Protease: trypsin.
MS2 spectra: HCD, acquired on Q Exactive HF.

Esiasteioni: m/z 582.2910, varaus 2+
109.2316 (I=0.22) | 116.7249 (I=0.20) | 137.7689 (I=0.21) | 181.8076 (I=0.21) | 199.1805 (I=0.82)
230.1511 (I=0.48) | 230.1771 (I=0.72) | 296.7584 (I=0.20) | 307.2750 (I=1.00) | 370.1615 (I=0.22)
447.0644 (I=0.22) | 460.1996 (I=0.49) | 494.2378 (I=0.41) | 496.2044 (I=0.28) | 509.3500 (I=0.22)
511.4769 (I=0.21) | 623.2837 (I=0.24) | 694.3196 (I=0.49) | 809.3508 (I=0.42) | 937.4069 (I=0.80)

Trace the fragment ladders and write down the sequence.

The precursor ion at m/z 582.2910 carries charge 2+, so its neutral mass is 1162.567 Da.

y series from the C-terminal end, starting value H2O + H+ (19.018):
y(n) 494.2378: +475.2200 = a gap (residues unknown)
y(n) 623.2837: +129.0459 = E
y(n) 694.3196: +71.0359 = A
y(n) 809.3508: +115.0312 = D
y(n) 937.4069: +128.0561 = Q
Step from the last y ion to MH+: 226.17 = a mass that would fit L/I + L/I

Combined: <226.17>QDAE<475.2200>. These steps give only the mass of each gap.

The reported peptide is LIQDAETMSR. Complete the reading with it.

226.17: LI, 226.168 by calculation
475.2200: TMSR, 475.221 by calculation
Total: 1162.565 Da calculated, 1162.567 Da from the precursor.

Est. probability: 0.99
Assignments: 199.18 is a2, 460.20 is y8-H2O²⁺, 494.24 is y4, 623.28 is y5, 694.32 is y6, 809.35 is y7, 937.41 is y8